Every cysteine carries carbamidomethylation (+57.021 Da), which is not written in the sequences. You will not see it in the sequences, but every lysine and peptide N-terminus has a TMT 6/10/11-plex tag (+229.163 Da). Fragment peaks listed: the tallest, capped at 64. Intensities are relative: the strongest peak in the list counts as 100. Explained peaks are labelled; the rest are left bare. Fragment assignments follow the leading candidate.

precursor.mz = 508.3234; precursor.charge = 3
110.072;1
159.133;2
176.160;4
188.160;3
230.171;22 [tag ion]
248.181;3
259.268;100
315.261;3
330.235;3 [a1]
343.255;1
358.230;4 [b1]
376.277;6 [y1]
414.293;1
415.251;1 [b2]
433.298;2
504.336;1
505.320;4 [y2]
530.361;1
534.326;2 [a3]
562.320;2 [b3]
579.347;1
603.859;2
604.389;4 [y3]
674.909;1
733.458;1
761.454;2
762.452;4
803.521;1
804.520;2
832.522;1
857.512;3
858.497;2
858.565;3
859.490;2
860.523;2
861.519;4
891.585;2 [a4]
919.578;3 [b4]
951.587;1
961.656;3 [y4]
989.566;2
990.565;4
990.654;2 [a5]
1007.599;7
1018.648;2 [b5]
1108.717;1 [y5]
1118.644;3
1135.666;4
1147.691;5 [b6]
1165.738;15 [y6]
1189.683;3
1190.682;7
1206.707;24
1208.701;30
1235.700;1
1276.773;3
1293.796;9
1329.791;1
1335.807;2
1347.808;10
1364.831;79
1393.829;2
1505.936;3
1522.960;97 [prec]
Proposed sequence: QGFKVEK
ID confidence: 90%
Formula: C62[13C]12H122N13[15N]3O17; Calculated mass: 1521.9487 Da; Precursor mass error: -0.2 ppm; Bond coverage: 6 of 6; From protein: FMN reductase [NAD(P)H] (nfrA2, P94424); Protein positions: 243-249; Taxon: Bacillus subtilis

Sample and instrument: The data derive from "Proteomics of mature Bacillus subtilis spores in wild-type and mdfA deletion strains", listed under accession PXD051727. Source species: Bacillus subtilis PY79. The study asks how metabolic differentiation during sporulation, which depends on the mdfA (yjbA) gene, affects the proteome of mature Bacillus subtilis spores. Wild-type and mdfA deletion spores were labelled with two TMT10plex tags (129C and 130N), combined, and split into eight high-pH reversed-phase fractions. Sample details: strain: PY79; material: mature spores; extract: high pH reversed-phase peptide fraction; fraction: 6. The digest was prepared with trypsin. The experiment used Orbitrap Fusion as its mass spectrometer.